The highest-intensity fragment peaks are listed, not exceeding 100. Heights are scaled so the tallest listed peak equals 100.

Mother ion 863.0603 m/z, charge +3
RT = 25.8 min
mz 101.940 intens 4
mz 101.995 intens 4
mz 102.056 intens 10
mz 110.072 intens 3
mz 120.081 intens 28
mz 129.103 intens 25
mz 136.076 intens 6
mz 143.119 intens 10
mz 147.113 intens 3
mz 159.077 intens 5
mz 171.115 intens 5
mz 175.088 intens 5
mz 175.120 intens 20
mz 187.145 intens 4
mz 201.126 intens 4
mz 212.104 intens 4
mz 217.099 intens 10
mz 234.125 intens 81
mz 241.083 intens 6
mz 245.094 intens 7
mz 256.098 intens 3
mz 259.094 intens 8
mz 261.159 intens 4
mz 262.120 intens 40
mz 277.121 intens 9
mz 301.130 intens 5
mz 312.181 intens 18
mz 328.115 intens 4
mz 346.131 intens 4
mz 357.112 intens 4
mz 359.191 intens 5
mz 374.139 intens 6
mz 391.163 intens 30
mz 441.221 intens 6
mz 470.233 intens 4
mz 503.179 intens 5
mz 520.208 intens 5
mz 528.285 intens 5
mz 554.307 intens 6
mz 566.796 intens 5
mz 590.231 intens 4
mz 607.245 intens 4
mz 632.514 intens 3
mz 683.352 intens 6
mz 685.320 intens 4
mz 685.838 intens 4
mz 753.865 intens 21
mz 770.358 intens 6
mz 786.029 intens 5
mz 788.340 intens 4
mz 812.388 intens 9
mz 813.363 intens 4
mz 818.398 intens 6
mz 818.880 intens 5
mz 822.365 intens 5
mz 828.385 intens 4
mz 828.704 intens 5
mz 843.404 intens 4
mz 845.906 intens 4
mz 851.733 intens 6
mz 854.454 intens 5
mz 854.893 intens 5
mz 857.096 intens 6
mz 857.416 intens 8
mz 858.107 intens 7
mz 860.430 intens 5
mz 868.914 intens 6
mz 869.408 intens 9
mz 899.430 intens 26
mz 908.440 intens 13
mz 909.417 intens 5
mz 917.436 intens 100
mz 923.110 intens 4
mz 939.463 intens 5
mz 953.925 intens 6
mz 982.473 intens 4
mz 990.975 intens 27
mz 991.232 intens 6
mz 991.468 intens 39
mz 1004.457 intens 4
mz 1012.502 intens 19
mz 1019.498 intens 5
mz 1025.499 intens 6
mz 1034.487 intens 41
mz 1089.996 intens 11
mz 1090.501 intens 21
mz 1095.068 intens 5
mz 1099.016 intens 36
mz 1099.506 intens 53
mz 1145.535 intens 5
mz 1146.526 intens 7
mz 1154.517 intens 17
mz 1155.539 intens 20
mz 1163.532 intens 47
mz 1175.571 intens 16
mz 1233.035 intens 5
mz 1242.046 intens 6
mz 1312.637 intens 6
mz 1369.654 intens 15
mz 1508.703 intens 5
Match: NFEESFPTEHGHYLSEEIEHR (prob. 99%)
Modified residues: none
Elemental formula: C114H159N31O39
Monoisotopic mass: 2586.1411 Da
Precursor mass error: +6.9 ppm
Matched intensity: 66%
Cleavages seen: 19 of 20
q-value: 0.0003
Source protein: 4Fe-4S ferredoxin (C3Y92_18550, A0A4P6HSM4)
Position in protein: 95-115
Specificity: one end was not made by the enzyme
Order taken from the database: N1-F2
Assigned peaks: 917.436 [y(15)(2+)] | 234.125 [a(2)] | 1163.532 [y(19)(2+)] | 1034.487 [y(17)(2+)] | 262.120 [b(2)] | 1099.016 [y(18)(2+)] | 391.163 [b(3)] | 120.081 [Imm-F] | 990.975 [y(16)(2+)] | 899.430 [y(7)] | 1090.501 [y(18)-NH3(2+)] | 753.865 [y(12)(2+)] | 175.120 [y(1)] | 1012.502 [y(8)] | 312.181 [y(2)] | 1154.517 [y(19)-H2O(2+)] | 1175.571 [y(9)] | 1369.654 [y(11)] | 908.440 [y(15)-H2O(2+)] | 1089.996 [y(18)-H2O(2+)] | 102.056 [Imm-E] | 277.121 [int FE] | 812.388 [y(6)] | 869.408 [y(14)(2+)+i] | 259.094 [int EE] | 245.094 [b(2)-NH3] | 818.398 [y(13)(2+)] | 441.221 [y(3)] | 1025.499 [y(17)-H2O(2+)] | 374.139 [b(3)-NH3] | 136.076 [Imm-Y] | 868.914 [y(14)(2+)] | 683.352 [y(5)] | 554.307 [y(4)] | 241.083 [int EE-H2O] | 1312.637 [y(10)] | 301.130 [int HY] | 520.208 [b(4)] | 503.179 [b(4)-NH3] | 788.340 [b(13)(2+)] | 201.126 [int LS] | 982.473 [y(16)-NH3(2+)] | 607.245 [b(5)] | 685.320 [y(11)(2+)] | 110.072 [Imm-H]

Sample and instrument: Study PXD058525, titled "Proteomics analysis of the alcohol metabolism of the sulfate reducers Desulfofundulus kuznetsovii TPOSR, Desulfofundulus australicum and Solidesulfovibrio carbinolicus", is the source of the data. Sample details: material: cells; genotype: wild type; treatment: electron donor: methanol; dose: 20 mM; medium: sulfate basal medium with cobalt and vitamin B12; time: mid-exponential phase. Digest: trypsin. Note that the data were acquired on Orbitrap Exploris 480 with HCD fragmentation.